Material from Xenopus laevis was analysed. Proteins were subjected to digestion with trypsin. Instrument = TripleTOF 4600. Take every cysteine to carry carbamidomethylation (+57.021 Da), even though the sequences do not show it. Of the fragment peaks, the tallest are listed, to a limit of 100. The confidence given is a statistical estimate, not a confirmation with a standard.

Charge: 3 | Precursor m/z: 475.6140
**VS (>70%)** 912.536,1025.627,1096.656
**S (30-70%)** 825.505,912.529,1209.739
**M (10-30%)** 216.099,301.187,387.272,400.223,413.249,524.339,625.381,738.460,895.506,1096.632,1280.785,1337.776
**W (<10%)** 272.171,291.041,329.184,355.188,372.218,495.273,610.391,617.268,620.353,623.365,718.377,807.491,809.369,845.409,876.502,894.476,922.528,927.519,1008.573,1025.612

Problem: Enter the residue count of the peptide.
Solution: Its length is 14 residues.

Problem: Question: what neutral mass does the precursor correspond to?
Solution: Taking the proton mass 1.00728 off the m/z and then multiplying by 3 gives 1423.820 Da.

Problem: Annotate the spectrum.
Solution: y3 = 387.272 | y4 = 524.339 | y5 = 625.381 | y6 = 738.460 | y7 = 825.505 | y7++ = 413.249 | y8 = 912.529 | y9 = 1025.612 | y10 = 1096.656 | y11 = 1209.739 | y12 = 1280.785 | y13 = 1337.776 | b3 = 216.099 | b4 = 329.184 | b5 = 400.223 | y7-H2O = 807.491 | y8-NH3 = 895.506 | y9-NH3 = 1008.573 | a4 = 301.187

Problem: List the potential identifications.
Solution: SGALALSSLTHVLR (99%)

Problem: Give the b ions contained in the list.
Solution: b3, b4 and b5.